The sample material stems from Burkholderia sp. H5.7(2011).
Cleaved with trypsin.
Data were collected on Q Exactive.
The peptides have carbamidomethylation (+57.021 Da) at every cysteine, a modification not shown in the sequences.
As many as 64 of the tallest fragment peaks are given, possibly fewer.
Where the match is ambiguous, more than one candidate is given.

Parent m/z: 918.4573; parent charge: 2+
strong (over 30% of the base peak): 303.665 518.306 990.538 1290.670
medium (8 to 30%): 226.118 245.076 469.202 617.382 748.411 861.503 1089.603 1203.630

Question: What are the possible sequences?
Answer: DEMGLSNVEIMVPFVR
Estimated probability: 99%
Lower-ranked matches: none

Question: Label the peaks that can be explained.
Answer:
518.31	y(4)
617.38	y(5)
748.41	y(6)
861.50	y(7)
990.54	y(8)
1089.60	y(9)
1203.63	y(10)
1290.67	y(11)
245.08	b(2)

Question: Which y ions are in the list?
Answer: y4, y5, y6, y7, y8, y9, y10 and y11.

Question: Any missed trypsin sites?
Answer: None were missed.

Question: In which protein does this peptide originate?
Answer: Phosphoenolpyruvate synthase (WM16_15400, A0A107JFY2, Burkholderia ubonensis), residues 640 to 655; it is shared, with other genes numbering 9.